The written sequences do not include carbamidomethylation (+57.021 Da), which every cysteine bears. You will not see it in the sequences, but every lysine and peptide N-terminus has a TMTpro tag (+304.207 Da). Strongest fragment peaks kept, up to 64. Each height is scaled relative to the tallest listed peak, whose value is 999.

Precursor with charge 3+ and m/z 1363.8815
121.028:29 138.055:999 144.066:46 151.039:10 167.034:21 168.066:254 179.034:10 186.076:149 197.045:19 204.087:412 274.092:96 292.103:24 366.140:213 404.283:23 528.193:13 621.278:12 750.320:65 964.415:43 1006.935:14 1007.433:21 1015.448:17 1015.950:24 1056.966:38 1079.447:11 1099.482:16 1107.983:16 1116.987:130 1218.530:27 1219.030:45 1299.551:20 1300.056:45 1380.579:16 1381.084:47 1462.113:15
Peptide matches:
* VNGSCEDVDECATGGR plus an N-glycan near 2060 Da; its composition is open: good
Precursor neutral mass: 4088.623 Da
Fragment ions: 138.055 = HexNAc fragment; 204.087 = HexNAc; 168.066 = HexNAc-2H2O; 366.140 = HexHexNAc; 186.076 = HexNAc-H2O; 1116.987 = Y1²⁺; 274.092 = NeuAc-H2O; 750.320 = y7; 1381.084 = Y4²⁺ iso1; 144.066 = HexNAc fragment; 1300.056 = Y3²⁺ iso1; 1219.030 = Y2²⁺ iso1; 964.415 = y9; 1218.530 = Y2²⁺; 292.103 = NeuAc; 1015.950 = Y0²⁺ iso1; 404.283 = b1; 1299.551 = Y3²⁺; 1015.448 = Y0²⁺; 1380.579 = Y4²⁺; 528.193 = Hex2HexNAc; 621.278 = y6; 1079.447 = y10

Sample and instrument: This sample is of Homo sapiens origin. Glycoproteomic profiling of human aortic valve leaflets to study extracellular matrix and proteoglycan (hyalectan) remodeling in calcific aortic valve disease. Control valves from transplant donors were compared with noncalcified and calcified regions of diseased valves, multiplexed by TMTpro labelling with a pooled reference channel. Sample conditions: material: aortic valve leaflet; extract: guanidine HCl extract, glycopeptide enriched (HILIC-Z); multiplexed groups: control valve, noncalcified and calcified regions of diseased valve, pooled reference. enzyme=trypsin. Fragmentation by HCD; spectra measured on Orbitrap Ascend.